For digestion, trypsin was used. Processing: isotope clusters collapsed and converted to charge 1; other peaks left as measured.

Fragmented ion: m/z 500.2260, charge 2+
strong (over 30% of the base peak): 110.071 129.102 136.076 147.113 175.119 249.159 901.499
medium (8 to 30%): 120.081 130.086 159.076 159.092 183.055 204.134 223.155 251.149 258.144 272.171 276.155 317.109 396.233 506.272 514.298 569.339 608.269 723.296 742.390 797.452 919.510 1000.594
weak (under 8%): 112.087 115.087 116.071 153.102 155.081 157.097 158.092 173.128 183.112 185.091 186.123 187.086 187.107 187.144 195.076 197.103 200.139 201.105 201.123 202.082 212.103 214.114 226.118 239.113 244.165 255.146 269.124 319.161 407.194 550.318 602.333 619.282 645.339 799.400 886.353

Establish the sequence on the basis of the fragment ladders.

The precursor has m/z 500.2260 and charge 2+, which gives a neutral mass of 998.437 Da.

For the y series, read from the C-terminus and start from water plus a proton (19.018):
y1 147.113: +128.095 = K
y2 276.155: +129.042 = E
y3 407.194: +131.039 = M
y5 608.269: +201.075 = maybe N + S; order not shown
y6 723.296: +115.027 = D
y7 886.353: +163.057 = Y
Going from the last y ion to the whole peptide (MH+): 113.09 = L/I

Result: LYD(201.075 Da)MEK, incomplete where a mass is shown. L is written for L/I.

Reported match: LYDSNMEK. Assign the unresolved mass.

201.075 Da is SN, whose residues add up to 201.075.
Its calculated mass is 998.438 Da, and the precursor gives 998.437.

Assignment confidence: confident
Fragment ions:
ion	m/z
y1-H2O	129.102
y1-NH3	130.086
imm. Y	136.076
y1	147.113
a2	249.159
y2-H2O	258.144
y2	276.155
int DSN	317.109
y3	407.194
y5	608.269
y6	723.296
y7	886.353